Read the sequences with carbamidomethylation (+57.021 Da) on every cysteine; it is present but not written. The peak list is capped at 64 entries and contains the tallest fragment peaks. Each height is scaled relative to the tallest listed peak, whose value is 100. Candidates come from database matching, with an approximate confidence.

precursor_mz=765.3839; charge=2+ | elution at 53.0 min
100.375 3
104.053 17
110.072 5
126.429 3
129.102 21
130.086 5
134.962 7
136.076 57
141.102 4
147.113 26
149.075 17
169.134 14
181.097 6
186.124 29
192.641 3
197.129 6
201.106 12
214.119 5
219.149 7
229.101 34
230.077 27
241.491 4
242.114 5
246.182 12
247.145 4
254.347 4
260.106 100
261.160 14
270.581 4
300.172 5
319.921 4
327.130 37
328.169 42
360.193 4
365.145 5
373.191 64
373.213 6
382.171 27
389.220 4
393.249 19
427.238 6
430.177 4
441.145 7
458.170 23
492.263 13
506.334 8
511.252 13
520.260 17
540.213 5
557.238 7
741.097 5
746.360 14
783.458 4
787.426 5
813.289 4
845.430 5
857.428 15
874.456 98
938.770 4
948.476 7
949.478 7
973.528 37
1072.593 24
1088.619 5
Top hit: DNPMVVPLCNRSK
ID confidence: 0.99
Modifications: only the fixed ones
Molecular formula: C63H108N20O20S2
Theoretical neutral mass: 1528.7490 Da
Mass error: +2.8 ppm
Intensity explained: 40%
From protein: Valine--tRNA ligase (Vars1, Q9Z1Q9)
Residues: 654-666
Peak identities:
- Imm-M, 104.053
- y1-H2O, 129.102
- y1-NH3, 130.086
- y1, 147.113
- b2, 230.077
- b3, 327.130
- PMV internal, 328.169
- PMVV internal, 427.238
- a4, 430.177
- b4-NH3, 441.145
- b4, 458.170
- b5-NH3, 540.213
- b5, 557.238
- y7-NH3, 857.428
- y7, 874.456
- y8, 973.528
- y9, 1072.593

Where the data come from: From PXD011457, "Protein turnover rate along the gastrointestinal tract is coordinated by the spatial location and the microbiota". This sample is of Mus musculus origin. Conditions of this sample: fraction: SAX fraction pH 11. For digestion, trypsin was used. Frag. method: HCD.